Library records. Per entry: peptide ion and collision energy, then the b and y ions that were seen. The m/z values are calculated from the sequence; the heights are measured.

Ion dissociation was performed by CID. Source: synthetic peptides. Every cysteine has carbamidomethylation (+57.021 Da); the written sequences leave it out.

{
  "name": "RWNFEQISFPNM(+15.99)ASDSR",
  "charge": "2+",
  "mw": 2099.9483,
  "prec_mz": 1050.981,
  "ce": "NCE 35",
  "m_z": [343.188,377.178,447.193,457.231,464.210,520.727,531.262,535.247,564.243,604.299,620.785,653.322,682.282,710.344,733.342,749.336,783.862,796.325,819.380,861.400,862.896,893.378,920.410,972.931,974.484,1040.447,1061.516,1127.479,1208.585,1240.563,1305.637,1368.621,1419.680,1497.664,1566.716,1637.753,1644.732,1724.785,1758.775,1839.812,1926.844],
  "height": [0.06,0.01,0.04,0.02,0.02,0.02,0.01,0.08,0.01,0.07,0.02,0.01,0.03,0.01,0.65,0.02,0.07,0.01,0.01,0.14,0.14,0.25,0.06,0.02,0.27,0.05,0.12,0.11,0.53,0.03,0.15,0.29,0.09,0.03,0.06,0.02,0.02,0.02,0.13,1.00,0.03],
  "ann": ["b2","y3","y8 2+","b3","y4","y9 2+","b8 2+","y5","y10 2+","b4","y11 2+","b10 2+","y6","b11 2+","b5","y13 2+","b12 2+","y7","b13 2+","b6","b14 2+","y8","b15 2+","y16 2+","b7","y9","b8","y10","b9","y11","b10","y12","b11","y13","b12","b13","y14","b14","y15","b15","b16"]
}

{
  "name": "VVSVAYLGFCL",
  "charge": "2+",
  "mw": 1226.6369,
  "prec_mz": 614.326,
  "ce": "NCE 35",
  "m_z": [199.144,286.176,292.133,385.245,439.201,456.282,496.222,619.345,732.429,772.370,789.451,843.407,936.519,942.475,1029.507,1096.550],
  "height": [0.15,0.18,0.44,0.02,0.57,0.29,1.00,0.04,0.64,0.63,0.14,0.16,0.19,0.09,0.03,0.21],
  "ann": ["b2","b3","y2","b4","y3","b5","y4","b6","b7","y6","b8","y7","b9","y8","y9","b10"]
}

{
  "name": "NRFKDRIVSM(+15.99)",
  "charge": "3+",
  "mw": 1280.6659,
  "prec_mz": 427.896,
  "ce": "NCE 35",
  "m_z": [136.079,166.053,253.085,271.151,311.173,331.174,352.154,409.225,418.220,432.734,465.767,515.301,546.315,558.817,584.319,621.339,661.342,736.366,817.443],
  "height": [0.01,0.19,0.19,0.02,0.01,0.10,0.02,0.12,0.21,0.01,0.09,1.00,0.03,0.34,0.01,0.04,0.03,0.03,0.01],
  "ann": ["b2 2+","y1","y2","b2","y5 2+","b5 2+","y3","b6 2+","b3","y7 2+","b7 2+","b8 2+","b4","b9 2+","y9 2+","y5","b5","y6","b6"]
}